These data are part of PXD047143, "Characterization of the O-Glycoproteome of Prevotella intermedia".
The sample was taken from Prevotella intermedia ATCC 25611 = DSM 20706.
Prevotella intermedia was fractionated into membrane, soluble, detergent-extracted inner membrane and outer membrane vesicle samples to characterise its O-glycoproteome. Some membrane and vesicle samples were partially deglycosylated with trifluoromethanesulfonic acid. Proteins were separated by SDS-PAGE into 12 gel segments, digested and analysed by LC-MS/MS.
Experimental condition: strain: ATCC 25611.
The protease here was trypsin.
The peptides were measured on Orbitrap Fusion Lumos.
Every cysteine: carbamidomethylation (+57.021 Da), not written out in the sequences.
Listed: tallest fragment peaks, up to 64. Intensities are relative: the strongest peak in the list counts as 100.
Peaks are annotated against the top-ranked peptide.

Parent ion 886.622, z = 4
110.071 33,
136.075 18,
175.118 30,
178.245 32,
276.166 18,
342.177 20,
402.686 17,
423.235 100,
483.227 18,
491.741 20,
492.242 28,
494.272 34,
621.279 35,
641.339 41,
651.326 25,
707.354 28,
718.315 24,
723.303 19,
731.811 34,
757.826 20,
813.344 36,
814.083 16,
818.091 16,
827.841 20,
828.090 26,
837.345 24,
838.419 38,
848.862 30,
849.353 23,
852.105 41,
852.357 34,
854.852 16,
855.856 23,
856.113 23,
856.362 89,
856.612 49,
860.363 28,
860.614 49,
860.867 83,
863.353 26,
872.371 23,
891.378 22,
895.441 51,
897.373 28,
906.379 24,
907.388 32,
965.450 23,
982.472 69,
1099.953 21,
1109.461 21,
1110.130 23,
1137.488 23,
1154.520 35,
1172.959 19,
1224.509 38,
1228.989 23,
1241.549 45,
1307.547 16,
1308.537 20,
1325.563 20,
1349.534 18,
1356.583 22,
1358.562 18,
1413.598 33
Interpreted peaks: no assignments
Best hit: unidentified